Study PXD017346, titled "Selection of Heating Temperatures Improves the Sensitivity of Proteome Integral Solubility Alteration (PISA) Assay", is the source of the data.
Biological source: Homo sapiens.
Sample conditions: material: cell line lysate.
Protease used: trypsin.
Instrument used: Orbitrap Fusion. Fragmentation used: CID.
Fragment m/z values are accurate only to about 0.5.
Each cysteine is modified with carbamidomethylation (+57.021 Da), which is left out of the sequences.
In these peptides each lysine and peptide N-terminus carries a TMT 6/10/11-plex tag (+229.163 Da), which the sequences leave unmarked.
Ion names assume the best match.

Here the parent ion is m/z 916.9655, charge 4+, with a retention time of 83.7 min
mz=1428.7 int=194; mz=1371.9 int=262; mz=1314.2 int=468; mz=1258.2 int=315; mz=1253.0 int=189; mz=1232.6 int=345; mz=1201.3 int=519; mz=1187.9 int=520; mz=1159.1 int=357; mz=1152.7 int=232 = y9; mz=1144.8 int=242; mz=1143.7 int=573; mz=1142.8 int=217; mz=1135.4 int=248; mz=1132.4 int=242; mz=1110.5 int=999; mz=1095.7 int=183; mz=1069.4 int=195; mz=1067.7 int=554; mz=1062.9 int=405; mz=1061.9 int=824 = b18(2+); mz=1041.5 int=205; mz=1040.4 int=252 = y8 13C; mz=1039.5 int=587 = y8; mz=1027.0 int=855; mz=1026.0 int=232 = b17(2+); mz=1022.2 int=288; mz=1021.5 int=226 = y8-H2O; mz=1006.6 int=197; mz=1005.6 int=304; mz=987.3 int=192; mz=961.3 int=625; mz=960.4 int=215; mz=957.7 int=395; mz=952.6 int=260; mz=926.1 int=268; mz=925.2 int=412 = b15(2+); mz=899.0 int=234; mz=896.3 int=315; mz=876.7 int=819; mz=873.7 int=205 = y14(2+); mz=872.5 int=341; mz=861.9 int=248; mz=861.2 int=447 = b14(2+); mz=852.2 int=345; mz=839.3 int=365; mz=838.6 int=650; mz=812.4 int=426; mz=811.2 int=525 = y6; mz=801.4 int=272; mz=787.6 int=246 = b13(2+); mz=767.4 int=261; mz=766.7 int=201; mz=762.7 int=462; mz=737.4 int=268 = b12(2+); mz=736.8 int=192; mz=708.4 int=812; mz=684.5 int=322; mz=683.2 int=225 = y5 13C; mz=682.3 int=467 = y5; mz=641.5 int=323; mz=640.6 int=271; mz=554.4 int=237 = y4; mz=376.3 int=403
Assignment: AADPVSPLLHELTFQAMAYDLLDIEQDTYR [firm, 99%]
PTMs: only the fixed ones
Chemical formula: C162[13C]4H255N38[15N]O52S
Monoisotopic mass: 3663.8334 Da
Share of listed intensity explained: 23%
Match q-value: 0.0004
Source protein: Syntaxin-binding protein 2 (STXBP2, Q15833)
Neutral mass: 3663.833 Da
Residues the ladder does not order: A1-L12, Y19-L21, D23-I24, D27-R30